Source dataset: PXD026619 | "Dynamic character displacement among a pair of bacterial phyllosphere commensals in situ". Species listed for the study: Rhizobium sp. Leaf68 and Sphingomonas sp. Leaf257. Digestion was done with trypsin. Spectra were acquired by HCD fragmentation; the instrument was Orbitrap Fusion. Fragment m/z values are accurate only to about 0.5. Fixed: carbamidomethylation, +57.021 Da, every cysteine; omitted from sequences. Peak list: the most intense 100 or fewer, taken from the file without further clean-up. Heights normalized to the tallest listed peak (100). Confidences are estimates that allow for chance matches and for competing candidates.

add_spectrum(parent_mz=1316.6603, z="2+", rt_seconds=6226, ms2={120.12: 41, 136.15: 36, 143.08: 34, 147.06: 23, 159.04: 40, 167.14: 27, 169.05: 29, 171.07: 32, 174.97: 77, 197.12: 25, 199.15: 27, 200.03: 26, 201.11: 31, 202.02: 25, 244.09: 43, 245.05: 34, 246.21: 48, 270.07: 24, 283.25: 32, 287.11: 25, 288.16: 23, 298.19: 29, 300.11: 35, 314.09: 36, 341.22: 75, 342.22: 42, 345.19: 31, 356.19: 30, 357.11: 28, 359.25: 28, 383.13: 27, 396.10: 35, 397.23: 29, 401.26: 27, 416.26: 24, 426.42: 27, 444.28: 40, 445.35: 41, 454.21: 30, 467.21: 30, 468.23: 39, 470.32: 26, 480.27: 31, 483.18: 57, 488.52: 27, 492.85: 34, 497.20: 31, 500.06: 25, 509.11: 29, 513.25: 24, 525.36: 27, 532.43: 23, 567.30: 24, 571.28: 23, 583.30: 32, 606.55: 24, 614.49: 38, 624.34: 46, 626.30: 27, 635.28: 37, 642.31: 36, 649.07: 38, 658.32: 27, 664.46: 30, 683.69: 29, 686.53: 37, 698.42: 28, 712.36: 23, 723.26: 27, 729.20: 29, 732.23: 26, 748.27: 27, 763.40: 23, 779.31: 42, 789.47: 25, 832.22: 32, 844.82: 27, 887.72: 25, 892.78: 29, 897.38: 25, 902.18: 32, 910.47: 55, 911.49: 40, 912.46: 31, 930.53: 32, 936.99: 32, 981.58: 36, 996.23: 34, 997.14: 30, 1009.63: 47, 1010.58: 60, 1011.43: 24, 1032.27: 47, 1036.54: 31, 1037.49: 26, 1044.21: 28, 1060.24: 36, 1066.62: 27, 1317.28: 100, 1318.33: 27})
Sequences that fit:
1. TGELLGAHMVGAEVTEMIQ(deam)GYVVAR [85%]
Formula: C114H186N30O37S2 | Bond coverage: 14 of 24 | Stretches of unproven order: T1-G2, E3-L4, A12-Q19, G20-Y21
What each peak is:
136.15: Imm-Y
159.04: b2
174.97: y1
246.21: y2
345.19: y3
401.26: b4
444.28: y4
571.28: b6
642.31: b7
664.46: y6
779.31: b8
910.47: b9
911.49: b9 M+1
1009.63: b10
1060.24: y20++
1066.62: b11